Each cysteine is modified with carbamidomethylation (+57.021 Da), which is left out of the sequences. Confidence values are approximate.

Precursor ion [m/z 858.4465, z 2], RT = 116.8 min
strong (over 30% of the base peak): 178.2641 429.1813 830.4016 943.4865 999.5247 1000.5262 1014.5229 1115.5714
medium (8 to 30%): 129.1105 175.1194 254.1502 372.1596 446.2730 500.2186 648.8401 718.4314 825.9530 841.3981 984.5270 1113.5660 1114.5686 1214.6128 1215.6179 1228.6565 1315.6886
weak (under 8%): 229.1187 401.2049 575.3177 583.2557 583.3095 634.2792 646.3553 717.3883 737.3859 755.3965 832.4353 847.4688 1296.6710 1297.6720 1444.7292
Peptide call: ATVESLTALPVSEENR
Chance of being right: 0.99
Modifications: none | Molecular formula: C72H122N20O28 | Calculated mass: 1714.8737 Da | Mass error: +2.7 ppm | Bonds covered: 9 of 15 | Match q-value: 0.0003 | Protein match: Chemotaxis sensory transducer protein (RHE_CH03525, Q2K4F5)
Peak identities:
830.4016: y7
1115.5714: y10
1014.5229: y9
943.4865: y8
1315.6886: y12
175.1194: y1
1228.6565: y11
254.1502: b3-H2O
1297.6720: y12-H2O
634.2792: y5
1444.7292: y13
583.3095: b6-H2O
755.3965: b8-H2O
401.2049: b4
229.1187: internal VE

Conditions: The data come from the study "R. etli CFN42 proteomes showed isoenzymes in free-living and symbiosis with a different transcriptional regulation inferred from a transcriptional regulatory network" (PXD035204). Species: Rhizobium etli CFN 42. Sample details: strain: CFN42; material: free-living cells; setting: free-living culture; time: 6 h growth; medium: minimal medium with ammonium chloride and succinate. enzyme=trypsin. Recorded with HCD fragmentation (instrument: LTQ).